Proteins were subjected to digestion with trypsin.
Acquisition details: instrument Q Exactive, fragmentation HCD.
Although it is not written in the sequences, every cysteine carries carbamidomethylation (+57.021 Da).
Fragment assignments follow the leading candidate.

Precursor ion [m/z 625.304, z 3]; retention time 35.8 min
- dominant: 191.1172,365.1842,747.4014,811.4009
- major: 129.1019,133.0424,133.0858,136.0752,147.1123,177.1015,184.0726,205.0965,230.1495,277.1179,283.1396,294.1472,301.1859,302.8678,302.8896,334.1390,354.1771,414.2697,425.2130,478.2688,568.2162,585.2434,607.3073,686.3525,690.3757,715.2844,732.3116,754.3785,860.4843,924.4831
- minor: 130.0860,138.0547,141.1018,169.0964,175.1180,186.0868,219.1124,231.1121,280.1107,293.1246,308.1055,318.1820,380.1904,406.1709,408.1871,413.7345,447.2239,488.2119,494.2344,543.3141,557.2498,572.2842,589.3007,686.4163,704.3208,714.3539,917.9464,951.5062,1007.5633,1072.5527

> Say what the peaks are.
811.4009: y7
191.1172: a2
747.4014: y7-CH4SO
365.1842: y3
354.1771: int PANA
585.2434: int PANAAC
283.1396: int PAN
478.2688: y4
425.2130: int PANAA
294.1472: y2
301.1859: y3-CH4SO
334.1390: int GFE
133.0424: immonium C(cam)
129.1019: y1-H2O
414.2697: y4-CH4SO
147.1123: y1
607.3073: y5
924.4831: y8
690.3757: y6-CH4SO
277.1179: y2-NH3
860.4843: y8-CH4SO
754.3785: y6
230.1495: y2-CH4SO
219.1124: b2
543.3141: y5-CH4SO
130.0860: y1-NH3
572.2842: b6
447.2239: int LGFE
318.1820: int FLG
589.3007: y5-H2O

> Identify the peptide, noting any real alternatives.
AFPANAACFLGFEIAM[Oxidation]K
Estimated confidence: 0.99

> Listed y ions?
y1, y2, y3, y4, y5, y6, y7 and y8.

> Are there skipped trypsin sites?
Missed cleavages: none.

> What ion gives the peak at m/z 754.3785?
That's y6 at m/z 754.3785, in other words the last 6 residues (FEIAMK), charge 1+.